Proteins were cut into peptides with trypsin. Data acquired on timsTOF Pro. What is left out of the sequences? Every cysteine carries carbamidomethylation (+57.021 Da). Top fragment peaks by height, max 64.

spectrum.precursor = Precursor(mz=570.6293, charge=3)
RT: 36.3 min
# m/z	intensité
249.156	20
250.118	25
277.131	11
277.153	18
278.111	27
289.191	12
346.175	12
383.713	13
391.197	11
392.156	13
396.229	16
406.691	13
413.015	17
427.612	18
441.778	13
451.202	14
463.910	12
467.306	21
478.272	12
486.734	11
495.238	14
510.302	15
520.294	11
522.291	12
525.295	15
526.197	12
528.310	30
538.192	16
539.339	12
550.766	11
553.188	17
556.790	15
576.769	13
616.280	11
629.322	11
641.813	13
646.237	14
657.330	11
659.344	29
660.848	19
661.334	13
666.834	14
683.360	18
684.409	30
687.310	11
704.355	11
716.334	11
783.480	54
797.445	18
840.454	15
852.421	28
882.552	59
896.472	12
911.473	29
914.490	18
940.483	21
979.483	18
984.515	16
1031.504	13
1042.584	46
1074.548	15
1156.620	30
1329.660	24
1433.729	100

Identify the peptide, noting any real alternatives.
- LYNYNCVVRPAAAAK 99%

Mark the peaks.
y3 at 289.191, y6 at 528.310, y7 at 684.409, y8 at 783.480, y9 at 882.552, y9^2+ at 441.778, y10 at 1042.584, y11 at 1156.620, y13 at 1433.729, b2 at 277.153, b3 at 391.197, b11-H2O^2+ at 666.834, a2 at 249.156, int. NYN at 392.156

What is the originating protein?
Cystatin fetuin-B-type domain-containing protein (fetub, A0A8C7PJ62, Oncorhynchus mykiss), residues 161 to 175 (other genes whose proteins hold it: 3).

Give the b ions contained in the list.
b2 and b3.